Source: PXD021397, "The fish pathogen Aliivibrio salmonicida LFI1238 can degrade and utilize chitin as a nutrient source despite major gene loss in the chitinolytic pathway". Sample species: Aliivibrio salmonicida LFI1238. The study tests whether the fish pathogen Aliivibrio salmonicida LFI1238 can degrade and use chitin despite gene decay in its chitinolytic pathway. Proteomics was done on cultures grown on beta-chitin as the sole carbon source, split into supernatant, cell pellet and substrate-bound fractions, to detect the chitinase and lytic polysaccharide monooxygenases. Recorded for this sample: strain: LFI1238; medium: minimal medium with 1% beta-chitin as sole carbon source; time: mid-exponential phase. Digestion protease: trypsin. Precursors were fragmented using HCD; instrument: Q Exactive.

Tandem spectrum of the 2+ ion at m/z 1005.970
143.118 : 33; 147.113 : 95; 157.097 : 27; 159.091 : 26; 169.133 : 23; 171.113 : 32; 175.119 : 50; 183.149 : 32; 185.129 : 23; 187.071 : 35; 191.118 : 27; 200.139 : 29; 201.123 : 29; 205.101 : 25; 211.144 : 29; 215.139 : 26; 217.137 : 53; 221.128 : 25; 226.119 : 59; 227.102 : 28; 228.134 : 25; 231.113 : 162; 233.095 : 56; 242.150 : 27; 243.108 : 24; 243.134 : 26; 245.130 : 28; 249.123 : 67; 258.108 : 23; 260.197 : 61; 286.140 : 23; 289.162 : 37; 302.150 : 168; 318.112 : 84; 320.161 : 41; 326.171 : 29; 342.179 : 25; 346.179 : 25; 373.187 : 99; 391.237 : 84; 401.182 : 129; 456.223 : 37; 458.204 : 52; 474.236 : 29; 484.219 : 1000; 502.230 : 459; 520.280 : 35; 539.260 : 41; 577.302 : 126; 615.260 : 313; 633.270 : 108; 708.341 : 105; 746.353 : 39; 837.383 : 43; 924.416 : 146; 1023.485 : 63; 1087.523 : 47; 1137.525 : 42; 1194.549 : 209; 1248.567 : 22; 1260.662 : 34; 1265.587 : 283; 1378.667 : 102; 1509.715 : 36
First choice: [Gln->pyro-Glu]-QAAFTMIAGNVSEMGEMIK
ID confidence: 0.99
Mods: cyclisation to pyroglutamate on the N-terminus; Monoisotopic mass: 2009.9261 Da; Bonds covered: 15 of 18; Source protein: Cytochrome c (VSAL_II0462, B6ER86); Protein's organism: Aliivibrio salmonicida; Residues the ladder does not order: Q1-F4
Assignments:
- y1, 147.113
- int(IA), 185.129
- int(GE), 187.071
- int(TM-CO), 205.101
- int(MI-CO), 217.137
- int(FT-CO), 221.128
- a3, 226.119
- int(FT-H2O), 231.113
- int(TM), 233.095
- int(IAG), 242.150
- int(AGN), 243.108
- int(MI), 245.130
- int(FT), 249.123
- y2, 260.197
- int(AFT-H2O), 302.150
- int(EMG), 318.112
- int(AFT), 320.161
- int(AGNV), 342.179
- int(TMI), 346.179
- a4, 373.187
- y3, 391.237
- b4, 401.182
- a5, 474.236
- b5-H2O, 484.219
- b5, 502.230
- y4, 520.280
- y5, 577.302
- b6-H2O, 615.260
- b6, 633.270
- y6, 708.341
- b7, 746.353
- y7, 837.383
- y8, 924.416
- y9, 1023.485
- b11, 1087.523
- y10, 1137.525
- y11, 1194.549
- y12-NH3, 1248.567
- y12, 1265.587
- y13, 1378.667
- y14, 1509.715